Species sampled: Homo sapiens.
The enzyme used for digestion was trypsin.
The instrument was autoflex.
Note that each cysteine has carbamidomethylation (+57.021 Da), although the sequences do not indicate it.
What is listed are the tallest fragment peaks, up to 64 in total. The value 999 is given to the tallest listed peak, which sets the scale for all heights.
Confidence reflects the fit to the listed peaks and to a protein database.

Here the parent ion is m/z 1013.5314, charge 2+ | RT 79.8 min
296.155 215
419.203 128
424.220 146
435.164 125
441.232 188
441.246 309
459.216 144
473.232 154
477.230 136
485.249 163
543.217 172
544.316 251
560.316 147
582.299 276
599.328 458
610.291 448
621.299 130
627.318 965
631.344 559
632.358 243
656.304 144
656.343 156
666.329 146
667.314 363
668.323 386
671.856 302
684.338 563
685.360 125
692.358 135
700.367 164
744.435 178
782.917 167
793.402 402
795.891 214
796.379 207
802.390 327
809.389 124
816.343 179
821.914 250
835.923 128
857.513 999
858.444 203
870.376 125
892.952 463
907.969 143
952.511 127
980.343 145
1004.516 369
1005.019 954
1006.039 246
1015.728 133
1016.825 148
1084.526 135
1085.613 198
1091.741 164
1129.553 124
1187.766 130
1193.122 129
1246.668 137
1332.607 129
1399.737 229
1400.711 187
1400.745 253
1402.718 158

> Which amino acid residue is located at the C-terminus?
Residue: arginine (R).

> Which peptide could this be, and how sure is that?
QLAAGWGPCEVLLSNALAR
Confidence: 99%

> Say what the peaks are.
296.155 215 b3-NH3
419.203 128 n/a
424.220 146 b5-NH3
435.164 125 n/a
441.232 188 n/a
441.246 309 b5
459.216 144 n/a
473.232 154 n/a
477.230 136 n/a
485.249 163 n/a
543.217 172 n/a
544.316 251 y5
560.316 147 n/a
582.299 276 n/a
599.328 458 a6
610.291 448 b6-NH3
621.299 130 n/a
627.318 965 b6
631.344 559 y6
632.358 243 n/a
656.304 144 n/a
656.343 156 a7
666.329 146 b7-H2O
667.314 363 b7-NH3
668.323 386 n/a
671.856 302 y12++
684.338 563 b7
685.360 125 n/a
692.358 135 n/a
700.367 164 y13++
744.435 178 y7
782.917 167 n/a
793.402 402 y14++
795.891 214 n/a
796.379 207 n/a
802.390 327 n/a
809.389 124 n/a
816.343 179 n/a
821.914 250 y15++
835.923 128 n/a
857.513 999 y8
858.444 203 n/a
870.376 125 n/a
892.952 463 y17++
907.969 143 n/a
952.511 127 n/a
980.343 145 n/a
1004.516 369 parent-H2O++
1005.019 954 parent-NH3++
1006.039 246 n/a
1015.728 133 n/a
1016.825 148 n/a
1084.526 135 n/a
1085.613 198 y10
1091.741 164 n/a
1129.553 124 n/a
1187.766 130 n/a
1193.122 129 n/a
1246.668 137 n/a
1332.607 129 n/a
1399.737 229 y13
1400.711 187 n/a
1400.745 253 y13 iso1
1402.718 158 n/a

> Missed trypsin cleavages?
Count: 0.

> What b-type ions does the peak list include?
b5, b6 and b7.